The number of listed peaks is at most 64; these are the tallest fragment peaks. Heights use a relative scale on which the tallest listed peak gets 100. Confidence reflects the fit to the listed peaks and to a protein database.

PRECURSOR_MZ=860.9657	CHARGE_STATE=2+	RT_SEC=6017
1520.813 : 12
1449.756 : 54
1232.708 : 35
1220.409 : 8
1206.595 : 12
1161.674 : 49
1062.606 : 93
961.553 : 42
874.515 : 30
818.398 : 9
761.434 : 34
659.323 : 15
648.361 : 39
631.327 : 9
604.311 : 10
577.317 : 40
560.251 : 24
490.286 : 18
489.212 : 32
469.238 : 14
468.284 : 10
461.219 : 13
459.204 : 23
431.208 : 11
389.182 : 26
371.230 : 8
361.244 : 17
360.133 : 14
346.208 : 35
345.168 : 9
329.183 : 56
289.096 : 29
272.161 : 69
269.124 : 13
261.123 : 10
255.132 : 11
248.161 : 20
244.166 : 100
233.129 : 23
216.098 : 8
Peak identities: a2 244.166, y10 1062.606, b2 272.161, b3 329.183, y14 1449.756, y11 1161.674, y9 961.553, y5 577.317, y6 648.361, y12 1232.708, y7 761.434, b4 489.212, y8 874.515, int(AGC[Carbamidomethyl]) 289.096, b5 560.251, y2 248.161, y4 490.286, y3 361.244, b6 659.323, int(AGC[Carbamidomethyl]A) 360.133, a4 461.219, y15 1520.813, b2-17 255.132, y6-17 631.327
Sequence: K[Lactyl]AGC[Carbamidomethyl]AVTSLLASELTK
Assignment confidence: 75%

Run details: The sample was sourced from Homo sapiens. The peptides come from proteins digested with trypsin. Instrument used: Q Exactive HF. Fragmentation used: HCD.